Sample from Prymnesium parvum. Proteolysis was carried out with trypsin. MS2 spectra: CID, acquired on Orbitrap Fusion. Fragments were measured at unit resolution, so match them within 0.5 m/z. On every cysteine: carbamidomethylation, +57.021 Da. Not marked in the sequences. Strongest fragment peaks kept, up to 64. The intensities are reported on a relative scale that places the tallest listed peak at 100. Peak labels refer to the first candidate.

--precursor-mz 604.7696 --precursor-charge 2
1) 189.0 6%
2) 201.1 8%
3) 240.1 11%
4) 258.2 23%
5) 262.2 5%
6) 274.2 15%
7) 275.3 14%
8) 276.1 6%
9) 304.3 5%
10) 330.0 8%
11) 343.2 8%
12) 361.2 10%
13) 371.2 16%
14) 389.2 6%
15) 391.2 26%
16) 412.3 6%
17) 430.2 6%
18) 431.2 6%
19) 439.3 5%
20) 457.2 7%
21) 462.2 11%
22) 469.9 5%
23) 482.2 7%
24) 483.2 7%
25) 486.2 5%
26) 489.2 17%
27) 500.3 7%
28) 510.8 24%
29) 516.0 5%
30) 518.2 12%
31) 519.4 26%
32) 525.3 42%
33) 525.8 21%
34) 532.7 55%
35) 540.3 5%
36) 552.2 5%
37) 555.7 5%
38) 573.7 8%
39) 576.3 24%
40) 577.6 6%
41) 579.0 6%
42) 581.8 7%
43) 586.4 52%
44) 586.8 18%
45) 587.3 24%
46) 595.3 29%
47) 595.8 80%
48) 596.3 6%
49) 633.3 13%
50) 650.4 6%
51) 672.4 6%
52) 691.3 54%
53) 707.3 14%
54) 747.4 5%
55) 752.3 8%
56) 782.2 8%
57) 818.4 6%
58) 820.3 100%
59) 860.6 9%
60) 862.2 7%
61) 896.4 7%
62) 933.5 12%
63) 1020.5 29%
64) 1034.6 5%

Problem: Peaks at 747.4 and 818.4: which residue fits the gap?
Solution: Peak-to-peak difference 71.0; matches alanine (A), residue mass 71.0.

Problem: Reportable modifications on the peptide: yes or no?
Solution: No, there is none to report.

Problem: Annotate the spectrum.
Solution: y(2) +ER (304.3) | y(3) +S (391.2) | y(4) +A (462.2) | y(5) +G (519.4) | y(6) +G (576.3) | y(7) +D (691.3) | y(8) +E (820.3) | y(9) +I (933.5) | y(10) +S (1020.5) | y(10)^2+ (510.8) | b(2) +ST (189.0) | b(3) +S (276.1) | b(4) +I (389.2) | b(5) +E (518.2) | b(6) +D (633.3) | b(8) +GG (747.4) | b(9) +A (818.4) | b(11) +SE (1034.6) | b(3)-H2O (258.2) | b(4)-H2O (371.2) | b(5)-H2O (500.3) | b(7)-H2O (672.4) | a(4) (361.2) | parent-H2O^2+ (595.8)

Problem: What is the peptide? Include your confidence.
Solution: STSIEDGGASER [99%]

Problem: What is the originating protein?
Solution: PH domain-containing protein (AB1Y20_004597, A0AB34IWN7), residues 167 to 178.

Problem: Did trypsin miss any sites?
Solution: No, none.

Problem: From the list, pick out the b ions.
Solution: b2, b3, b4, b5, b6, b8, b9 and b11.